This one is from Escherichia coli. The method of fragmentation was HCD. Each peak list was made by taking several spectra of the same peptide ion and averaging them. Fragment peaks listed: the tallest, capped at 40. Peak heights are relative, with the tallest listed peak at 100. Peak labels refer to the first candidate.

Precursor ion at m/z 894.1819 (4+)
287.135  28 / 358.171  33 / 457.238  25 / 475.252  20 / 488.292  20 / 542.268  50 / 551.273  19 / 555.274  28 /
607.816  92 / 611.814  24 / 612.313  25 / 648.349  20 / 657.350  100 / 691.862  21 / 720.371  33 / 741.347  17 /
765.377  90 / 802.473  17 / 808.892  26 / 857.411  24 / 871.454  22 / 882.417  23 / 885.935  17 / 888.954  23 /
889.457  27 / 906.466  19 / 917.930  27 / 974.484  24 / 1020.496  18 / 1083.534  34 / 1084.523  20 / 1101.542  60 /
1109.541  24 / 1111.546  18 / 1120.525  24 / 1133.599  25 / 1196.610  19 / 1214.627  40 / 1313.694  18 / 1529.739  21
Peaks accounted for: 1020.50 -> y9, 1529.74 -> y14, 765.38 -> y14 2+, 808.89 -> y15 2+, 882.42 -> y16 2+, 917.93 -> y17 2+, 1109.54 -> b9, 555.27 -> b9 2+, 611.81 -> b10 2+, 885.94 -> y17-CH4SO 2+, 612.31 -> b10 2+ iso1
Top candidate: DM[Oxidation]IQNHLLQILC[Carbamidomethyl]MIAM[Oxidation]SPPSDLSADSIRDEK (90%)
Modified residues: oxidation on M2, carbamidomethylation on C12 and oxidation on M16; Matched intensity: 27%; Bond coverage: 7 of 30; Source protein: Glucose-6-phosphate 1-dehydrogenase (zwf, P0AC53)